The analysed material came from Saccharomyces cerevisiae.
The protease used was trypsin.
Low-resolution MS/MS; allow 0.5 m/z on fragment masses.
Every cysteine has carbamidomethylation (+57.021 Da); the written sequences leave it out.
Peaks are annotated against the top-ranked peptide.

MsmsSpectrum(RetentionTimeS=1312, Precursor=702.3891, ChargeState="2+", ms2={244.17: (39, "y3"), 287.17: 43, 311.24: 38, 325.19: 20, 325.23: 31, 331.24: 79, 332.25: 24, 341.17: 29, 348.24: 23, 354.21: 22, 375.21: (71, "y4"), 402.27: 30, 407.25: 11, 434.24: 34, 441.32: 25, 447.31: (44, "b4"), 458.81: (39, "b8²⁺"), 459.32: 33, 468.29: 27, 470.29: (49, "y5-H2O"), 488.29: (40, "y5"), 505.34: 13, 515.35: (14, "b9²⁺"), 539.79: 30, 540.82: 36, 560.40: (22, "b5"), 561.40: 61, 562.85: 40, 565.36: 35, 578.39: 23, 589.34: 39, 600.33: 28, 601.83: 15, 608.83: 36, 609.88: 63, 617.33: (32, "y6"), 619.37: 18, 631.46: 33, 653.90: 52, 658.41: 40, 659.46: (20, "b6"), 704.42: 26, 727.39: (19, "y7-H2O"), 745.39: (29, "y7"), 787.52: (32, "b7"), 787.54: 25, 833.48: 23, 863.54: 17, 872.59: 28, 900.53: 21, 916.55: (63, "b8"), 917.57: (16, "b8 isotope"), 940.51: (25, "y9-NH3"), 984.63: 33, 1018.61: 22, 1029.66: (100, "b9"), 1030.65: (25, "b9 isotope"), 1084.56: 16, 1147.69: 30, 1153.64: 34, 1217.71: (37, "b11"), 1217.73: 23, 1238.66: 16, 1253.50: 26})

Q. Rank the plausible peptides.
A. VPIHIVQELMGPA
Reliability: confident

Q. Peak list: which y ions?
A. y3, y4, y5, y6 and y7.